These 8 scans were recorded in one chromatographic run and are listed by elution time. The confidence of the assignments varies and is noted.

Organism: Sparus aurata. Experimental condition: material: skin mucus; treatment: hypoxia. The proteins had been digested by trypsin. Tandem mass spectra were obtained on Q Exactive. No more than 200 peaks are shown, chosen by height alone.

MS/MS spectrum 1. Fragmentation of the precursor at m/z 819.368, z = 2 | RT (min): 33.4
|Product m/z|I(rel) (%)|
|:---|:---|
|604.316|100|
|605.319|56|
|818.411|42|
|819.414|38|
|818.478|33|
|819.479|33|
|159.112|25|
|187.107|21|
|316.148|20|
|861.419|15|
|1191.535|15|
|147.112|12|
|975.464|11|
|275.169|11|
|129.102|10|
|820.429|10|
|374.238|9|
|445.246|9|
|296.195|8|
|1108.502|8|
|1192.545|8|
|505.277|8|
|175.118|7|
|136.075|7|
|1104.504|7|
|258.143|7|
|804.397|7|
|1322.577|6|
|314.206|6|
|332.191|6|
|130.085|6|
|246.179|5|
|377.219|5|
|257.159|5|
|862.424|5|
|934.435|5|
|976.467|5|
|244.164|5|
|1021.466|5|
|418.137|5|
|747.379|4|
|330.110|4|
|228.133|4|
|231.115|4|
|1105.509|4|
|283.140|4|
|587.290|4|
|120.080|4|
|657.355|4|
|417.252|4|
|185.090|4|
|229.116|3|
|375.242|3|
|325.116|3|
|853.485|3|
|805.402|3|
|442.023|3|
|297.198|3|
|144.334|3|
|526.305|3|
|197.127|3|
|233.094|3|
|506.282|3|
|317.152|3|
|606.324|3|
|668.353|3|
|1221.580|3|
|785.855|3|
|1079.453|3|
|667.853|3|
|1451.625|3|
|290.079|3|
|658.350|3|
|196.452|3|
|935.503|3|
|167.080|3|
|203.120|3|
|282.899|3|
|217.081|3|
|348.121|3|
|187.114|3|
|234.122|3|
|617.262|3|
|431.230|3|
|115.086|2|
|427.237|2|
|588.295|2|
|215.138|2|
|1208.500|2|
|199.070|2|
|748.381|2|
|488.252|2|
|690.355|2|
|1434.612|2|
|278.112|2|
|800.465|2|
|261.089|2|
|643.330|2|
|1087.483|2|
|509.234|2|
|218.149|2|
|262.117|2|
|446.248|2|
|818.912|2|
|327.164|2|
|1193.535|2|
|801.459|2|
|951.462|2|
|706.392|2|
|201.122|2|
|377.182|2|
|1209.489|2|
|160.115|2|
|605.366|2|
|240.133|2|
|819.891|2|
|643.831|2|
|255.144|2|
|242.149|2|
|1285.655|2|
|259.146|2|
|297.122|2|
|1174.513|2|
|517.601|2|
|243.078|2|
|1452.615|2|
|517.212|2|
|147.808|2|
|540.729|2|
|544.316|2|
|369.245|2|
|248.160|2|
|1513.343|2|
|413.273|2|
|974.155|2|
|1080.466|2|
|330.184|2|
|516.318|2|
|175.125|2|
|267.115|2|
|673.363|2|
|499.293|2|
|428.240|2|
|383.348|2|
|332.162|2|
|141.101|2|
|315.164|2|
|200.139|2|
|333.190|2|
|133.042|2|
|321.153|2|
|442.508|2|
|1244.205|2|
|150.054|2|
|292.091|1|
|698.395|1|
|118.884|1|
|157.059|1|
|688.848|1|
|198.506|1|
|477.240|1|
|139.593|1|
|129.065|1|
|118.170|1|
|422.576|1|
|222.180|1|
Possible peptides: no peptide assigned
Neutral mass: 1636.721 Da

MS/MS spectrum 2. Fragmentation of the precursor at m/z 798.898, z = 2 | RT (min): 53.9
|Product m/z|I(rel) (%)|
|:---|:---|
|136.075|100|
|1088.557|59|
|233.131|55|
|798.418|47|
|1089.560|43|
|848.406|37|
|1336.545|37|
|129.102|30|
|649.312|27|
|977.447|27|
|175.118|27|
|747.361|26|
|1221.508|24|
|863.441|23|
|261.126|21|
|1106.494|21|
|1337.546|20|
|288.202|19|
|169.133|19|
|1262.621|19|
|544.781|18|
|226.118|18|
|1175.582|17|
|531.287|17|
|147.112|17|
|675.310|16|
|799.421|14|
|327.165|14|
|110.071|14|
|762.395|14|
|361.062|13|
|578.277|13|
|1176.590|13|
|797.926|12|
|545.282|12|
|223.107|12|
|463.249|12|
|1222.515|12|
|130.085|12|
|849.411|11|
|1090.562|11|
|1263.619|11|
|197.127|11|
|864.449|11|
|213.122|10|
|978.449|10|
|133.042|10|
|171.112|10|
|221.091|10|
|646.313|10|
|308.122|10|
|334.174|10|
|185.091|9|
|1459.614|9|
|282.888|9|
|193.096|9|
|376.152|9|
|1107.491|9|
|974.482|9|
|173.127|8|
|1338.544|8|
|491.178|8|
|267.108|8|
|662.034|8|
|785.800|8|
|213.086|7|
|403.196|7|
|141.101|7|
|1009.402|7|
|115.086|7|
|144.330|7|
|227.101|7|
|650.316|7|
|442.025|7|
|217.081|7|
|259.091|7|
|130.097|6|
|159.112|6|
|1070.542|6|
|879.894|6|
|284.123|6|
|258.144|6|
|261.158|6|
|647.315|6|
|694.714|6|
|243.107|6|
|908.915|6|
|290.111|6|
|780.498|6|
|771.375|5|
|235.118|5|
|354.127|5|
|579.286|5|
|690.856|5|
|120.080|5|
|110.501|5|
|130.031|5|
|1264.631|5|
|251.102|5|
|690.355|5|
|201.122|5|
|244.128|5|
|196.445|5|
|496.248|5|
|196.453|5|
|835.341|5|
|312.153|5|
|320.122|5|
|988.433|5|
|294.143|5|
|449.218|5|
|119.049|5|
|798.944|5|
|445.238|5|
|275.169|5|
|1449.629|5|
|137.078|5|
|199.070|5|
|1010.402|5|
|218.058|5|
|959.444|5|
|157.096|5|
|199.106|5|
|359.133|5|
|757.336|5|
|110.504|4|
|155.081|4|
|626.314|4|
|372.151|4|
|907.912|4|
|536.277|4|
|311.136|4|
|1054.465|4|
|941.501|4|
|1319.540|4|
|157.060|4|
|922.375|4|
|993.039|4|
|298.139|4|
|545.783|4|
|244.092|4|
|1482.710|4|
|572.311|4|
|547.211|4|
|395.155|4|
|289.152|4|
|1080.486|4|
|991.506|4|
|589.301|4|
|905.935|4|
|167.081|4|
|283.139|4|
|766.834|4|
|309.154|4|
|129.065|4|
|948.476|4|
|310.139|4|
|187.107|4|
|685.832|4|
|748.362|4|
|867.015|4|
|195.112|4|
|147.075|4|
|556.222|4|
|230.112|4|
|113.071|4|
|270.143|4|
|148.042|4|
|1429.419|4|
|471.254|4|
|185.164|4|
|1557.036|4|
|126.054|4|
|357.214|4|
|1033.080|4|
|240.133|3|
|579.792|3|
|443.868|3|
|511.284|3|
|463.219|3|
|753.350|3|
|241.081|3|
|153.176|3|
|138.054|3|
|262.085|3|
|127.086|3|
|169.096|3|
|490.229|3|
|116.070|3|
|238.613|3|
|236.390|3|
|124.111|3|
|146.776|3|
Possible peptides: unknown
Neutral mass: 1595.781 Da
Seems to contain ions of: M(+15.99)LDDEETTDNELR/2 at m/z 798.83, with 175.118 y1 | 261.126 b2 | 288.202 y2 | 376.152 b3 | 491.178 b4 | 531.287 y4 | 646.313 y5 | 747.361 y6 | 848.406 y7 | 977.447 y8 | 1106.494 y9 | 1336.545 y11 | 1449.629 y12

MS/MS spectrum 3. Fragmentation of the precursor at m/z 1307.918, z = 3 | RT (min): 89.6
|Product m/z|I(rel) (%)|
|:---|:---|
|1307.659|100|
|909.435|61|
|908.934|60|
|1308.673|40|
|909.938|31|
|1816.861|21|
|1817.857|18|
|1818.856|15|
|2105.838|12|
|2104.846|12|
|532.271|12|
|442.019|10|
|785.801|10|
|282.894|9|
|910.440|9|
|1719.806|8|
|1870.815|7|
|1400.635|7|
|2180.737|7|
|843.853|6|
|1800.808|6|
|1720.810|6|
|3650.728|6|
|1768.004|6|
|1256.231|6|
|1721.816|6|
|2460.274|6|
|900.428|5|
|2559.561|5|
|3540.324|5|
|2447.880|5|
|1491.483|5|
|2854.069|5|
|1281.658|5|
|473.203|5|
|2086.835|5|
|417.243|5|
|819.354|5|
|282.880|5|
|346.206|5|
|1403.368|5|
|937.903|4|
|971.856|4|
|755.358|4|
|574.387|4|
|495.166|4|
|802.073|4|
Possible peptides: unknown
Neutral mass: 3920.732 Da

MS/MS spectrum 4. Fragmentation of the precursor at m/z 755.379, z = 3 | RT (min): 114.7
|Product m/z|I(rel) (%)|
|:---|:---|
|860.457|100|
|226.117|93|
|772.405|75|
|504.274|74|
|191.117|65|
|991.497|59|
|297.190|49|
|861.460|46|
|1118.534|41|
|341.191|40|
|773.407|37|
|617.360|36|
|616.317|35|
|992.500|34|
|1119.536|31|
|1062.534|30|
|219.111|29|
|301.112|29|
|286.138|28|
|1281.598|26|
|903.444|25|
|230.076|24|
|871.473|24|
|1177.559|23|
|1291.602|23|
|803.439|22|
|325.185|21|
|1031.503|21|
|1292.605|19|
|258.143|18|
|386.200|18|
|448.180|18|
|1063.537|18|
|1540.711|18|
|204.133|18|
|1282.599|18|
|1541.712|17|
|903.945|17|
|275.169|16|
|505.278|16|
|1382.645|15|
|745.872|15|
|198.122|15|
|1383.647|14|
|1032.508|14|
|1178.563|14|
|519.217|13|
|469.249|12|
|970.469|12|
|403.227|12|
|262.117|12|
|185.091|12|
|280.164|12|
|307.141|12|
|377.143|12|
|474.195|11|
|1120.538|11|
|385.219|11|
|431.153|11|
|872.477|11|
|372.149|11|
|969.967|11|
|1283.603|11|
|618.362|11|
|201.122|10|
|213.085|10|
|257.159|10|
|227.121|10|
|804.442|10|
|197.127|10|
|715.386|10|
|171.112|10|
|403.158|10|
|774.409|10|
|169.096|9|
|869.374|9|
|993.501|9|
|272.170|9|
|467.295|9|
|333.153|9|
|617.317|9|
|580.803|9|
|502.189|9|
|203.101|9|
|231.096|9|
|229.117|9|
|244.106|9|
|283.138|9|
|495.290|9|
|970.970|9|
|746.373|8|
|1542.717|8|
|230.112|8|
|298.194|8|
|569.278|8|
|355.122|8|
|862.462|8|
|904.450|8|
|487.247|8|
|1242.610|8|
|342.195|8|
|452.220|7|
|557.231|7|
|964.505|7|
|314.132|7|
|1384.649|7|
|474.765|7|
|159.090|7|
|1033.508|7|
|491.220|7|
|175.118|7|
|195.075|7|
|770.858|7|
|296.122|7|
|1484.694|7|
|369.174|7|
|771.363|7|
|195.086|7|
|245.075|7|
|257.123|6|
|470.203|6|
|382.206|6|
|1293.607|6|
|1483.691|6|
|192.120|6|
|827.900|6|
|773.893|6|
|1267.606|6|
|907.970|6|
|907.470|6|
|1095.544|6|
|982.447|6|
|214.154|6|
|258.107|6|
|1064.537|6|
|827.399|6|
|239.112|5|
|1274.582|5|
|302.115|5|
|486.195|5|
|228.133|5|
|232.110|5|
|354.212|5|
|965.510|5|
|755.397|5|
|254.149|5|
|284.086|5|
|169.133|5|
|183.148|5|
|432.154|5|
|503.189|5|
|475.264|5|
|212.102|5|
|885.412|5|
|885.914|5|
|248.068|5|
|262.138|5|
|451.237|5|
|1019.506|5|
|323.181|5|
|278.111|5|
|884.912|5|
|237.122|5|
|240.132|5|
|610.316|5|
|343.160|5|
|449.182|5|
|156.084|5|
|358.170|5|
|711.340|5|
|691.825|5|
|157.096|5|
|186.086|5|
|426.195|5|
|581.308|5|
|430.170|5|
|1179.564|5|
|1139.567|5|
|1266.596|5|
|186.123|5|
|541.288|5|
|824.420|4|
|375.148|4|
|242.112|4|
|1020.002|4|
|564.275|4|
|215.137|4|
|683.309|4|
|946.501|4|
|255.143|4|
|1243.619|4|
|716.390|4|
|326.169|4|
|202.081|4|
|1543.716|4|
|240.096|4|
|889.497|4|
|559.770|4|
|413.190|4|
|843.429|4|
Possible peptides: no reliable match
Neutral mass: 2263.115 Da

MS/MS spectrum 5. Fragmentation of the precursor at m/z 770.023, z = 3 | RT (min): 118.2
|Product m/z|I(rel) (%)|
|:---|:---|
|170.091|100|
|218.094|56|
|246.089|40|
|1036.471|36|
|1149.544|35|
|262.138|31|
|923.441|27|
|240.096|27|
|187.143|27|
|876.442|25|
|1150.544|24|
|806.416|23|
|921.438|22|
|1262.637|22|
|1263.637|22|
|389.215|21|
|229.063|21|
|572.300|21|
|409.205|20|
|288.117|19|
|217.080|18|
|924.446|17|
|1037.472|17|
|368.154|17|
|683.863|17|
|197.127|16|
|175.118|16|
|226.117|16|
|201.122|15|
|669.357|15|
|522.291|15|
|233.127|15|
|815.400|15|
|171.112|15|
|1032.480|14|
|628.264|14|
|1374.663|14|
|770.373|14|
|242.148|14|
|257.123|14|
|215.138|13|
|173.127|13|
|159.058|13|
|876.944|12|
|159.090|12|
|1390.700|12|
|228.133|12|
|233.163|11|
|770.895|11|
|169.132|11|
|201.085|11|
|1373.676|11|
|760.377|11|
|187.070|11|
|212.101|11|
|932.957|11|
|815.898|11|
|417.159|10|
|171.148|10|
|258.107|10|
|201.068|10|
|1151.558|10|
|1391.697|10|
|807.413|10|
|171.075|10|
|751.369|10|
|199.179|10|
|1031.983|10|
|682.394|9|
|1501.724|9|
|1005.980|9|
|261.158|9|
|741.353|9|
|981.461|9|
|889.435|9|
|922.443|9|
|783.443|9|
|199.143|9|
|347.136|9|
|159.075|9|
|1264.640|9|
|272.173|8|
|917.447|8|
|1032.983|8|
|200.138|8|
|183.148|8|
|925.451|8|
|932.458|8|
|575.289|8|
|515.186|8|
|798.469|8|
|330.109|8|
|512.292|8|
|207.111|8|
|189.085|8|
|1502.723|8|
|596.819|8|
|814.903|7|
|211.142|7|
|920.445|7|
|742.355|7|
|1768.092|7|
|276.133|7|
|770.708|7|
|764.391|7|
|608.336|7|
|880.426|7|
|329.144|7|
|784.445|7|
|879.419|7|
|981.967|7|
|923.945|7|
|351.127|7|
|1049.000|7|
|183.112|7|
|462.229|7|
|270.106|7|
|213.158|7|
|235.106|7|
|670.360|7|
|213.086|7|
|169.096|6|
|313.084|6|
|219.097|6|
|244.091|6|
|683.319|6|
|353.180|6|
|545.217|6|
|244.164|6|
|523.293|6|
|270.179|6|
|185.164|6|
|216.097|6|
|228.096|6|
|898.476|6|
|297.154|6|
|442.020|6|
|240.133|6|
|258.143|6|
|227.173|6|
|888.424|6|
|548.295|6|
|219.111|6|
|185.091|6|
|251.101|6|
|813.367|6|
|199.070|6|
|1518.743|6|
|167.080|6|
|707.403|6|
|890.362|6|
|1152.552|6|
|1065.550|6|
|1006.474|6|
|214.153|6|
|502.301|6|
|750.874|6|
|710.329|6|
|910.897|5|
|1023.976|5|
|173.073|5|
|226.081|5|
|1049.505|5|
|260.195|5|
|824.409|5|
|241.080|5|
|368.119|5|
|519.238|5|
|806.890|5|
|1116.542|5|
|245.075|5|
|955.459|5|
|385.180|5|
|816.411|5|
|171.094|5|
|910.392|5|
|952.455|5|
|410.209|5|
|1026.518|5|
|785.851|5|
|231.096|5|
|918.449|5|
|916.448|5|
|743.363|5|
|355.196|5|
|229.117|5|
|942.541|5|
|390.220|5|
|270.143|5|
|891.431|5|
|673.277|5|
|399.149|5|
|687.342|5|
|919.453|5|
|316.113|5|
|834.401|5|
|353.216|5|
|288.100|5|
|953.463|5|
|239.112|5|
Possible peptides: unassigned
Neutral mass: 2307.047 Da

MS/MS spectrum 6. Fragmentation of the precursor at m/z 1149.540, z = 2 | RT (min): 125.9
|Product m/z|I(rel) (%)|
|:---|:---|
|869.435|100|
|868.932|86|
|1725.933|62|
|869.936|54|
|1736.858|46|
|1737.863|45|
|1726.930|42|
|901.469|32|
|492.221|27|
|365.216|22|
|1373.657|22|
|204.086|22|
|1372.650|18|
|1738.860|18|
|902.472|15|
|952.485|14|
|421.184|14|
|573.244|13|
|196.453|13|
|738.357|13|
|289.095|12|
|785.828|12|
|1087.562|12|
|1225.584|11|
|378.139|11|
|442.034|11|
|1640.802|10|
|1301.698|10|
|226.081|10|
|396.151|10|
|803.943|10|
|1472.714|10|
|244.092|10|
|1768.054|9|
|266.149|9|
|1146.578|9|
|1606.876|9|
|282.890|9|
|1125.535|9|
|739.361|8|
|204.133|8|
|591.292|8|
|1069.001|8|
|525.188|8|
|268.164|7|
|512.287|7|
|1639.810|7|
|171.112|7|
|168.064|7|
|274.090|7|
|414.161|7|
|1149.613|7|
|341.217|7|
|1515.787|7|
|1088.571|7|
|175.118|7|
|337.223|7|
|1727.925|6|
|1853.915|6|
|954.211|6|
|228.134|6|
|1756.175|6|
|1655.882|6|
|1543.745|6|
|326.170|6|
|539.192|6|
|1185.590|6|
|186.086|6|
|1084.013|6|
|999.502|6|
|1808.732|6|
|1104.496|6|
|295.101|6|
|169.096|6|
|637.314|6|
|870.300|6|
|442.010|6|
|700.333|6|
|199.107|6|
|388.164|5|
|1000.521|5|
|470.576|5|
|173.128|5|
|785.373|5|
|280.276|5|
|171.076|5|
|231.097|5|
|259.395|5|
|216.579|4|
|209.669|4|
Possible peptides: not identified
Neutral mass: 2297.065 Da

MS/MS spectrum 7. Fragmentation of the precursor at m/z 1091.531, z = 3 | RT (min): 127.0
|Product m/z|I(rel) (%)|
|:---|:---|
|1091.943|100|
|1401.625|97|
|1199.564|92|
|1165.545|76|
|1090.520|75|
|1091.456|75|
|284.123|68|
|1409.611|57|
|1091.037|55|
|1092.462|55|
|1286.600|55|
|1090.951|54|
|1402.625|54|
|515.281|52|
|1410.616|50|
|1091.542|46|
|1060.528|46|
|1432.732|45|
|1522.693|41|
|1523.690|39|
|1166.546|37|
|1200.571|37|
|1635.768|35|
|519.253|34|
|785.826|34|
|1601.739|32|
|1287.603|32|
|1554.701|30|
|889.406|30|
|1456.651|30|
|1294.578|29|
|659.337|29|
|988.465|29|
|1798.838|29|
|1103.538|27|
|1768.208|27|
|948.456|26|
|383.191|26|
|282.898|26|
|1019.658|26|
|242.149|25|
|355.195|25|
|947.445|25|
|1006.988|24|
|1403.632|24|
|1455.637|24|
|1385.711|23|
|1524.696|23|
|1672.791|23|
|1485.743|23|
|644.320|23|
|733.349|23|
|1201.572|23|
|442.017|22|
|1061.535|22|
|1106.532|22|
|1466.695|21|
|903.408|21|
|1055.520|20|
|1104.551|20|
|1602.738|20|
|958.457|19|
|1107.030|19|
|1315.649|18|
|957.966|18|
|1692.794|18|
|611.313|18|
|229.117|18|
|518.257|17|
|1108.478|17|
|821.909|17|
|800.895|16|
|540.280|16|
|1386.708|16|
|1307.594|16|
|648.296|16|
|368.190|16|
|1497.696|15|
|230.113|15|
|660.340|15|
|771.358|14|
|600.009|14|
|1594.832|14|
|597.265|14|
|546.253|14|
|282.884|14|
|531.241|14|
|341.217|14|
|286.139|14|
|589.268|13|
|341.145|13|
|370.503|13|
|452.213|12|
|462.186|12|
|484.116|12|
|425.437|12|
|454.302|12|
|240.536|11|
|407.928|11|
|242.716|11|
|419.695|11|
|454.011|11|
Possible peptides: no reliable match
Neutral mass: 3271.571 Da
Seems to contain ions of: VKGEGFDVDLPSAGLNASIDSPNVNMEGPDVK/3 at m/z 1091.20, with 515.281 y5 | 644.320 y6 | 733.349 b7 | 889.406 y8 | 947.445 b9 | 1060.528 b10 | 1286.600 y12 | 1315.649 b13 | 1401.625 y13 | 1601.739 y15 | 1672.791 y16

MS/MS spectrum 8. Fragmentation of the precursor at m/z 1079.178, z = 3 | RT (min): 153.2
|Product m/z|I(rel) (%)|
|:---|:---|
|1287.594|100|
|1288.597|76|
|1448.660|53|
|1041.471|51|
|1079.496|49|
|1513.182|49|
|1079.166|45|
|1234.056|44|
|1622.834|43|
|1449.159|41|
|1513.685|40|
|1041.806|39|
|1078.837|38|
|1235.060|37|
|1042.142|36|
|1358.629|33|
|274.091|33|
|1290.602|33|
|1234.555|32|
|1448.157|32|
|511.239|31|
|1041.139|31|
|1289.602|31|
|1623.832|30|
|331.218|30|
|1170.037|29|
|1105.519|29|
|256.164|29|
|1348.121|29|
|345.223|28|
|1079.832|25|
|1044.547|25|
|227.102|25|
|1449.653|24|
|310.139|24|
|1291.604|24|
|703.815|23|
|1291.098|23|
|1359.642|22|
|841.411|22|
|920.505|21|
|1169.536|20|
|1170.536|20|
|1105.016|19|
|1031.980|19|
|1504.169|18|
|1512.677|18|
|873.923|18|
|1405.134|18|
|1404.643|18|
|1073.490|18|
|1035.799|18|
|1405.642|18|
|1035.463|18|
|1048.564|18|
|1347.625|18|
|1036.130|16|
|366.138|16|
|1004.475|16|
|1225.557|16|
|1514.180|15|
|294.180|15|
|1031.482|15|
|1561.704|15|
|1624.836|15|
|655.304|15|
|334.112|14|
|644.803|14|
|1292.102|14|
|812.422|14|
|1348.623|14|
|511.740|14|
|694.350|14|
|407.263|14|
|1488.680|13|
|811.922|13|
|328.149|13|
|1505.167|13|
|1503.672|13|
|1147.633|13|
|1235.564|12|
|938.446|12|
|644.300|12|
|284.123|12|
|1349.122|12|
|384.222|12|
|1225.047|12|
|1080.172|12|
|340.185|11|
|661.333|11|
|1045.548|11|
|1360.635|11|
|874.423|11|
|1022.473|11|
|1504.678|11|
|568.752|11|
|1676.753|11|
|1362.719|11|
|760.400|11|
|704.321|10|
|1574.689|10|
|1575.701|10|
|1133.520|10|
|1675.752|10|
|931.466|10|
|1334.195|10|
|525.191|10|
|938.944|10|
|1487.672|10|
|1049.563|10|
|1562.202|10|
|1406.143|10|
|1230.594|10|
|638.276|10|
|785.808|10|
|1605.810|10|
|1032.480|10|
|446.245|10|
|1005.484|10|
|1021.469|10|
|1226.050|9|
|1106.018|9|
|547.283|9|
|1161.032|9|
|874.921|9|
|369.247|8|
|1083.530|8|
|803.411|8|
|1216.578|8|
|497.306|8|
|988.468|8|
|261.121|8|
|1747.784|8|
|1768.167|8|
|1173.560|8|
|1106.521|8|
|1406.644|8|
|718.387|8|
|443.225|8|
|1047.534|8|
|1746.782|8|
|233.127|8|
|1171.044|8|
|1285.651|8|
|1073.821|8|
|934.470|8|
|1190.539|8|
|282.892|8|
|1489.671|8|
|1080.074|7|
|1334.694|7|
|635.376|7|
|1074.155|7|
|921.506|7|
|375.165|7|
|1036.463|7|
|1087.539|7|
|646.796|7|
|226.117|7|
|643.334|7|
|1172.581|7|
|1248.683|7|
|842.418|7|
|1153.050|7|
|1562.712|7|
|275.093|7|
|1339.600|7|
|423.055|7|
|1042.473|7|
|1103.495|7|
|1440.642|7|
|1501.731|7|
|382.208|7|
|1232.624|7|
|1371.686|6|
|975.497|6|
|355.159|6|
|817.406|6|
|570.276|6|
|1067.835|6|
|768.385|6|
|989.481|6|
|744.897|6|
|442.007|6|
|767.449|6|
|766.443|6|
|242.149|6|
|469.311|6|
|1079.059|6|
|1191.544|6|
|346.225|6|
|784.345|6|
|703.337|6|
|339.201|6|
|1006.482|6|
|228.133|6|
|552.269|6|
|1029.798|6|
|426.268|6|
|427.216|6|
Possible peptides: no peptide assigned
Neutral mass: 3234.512 Da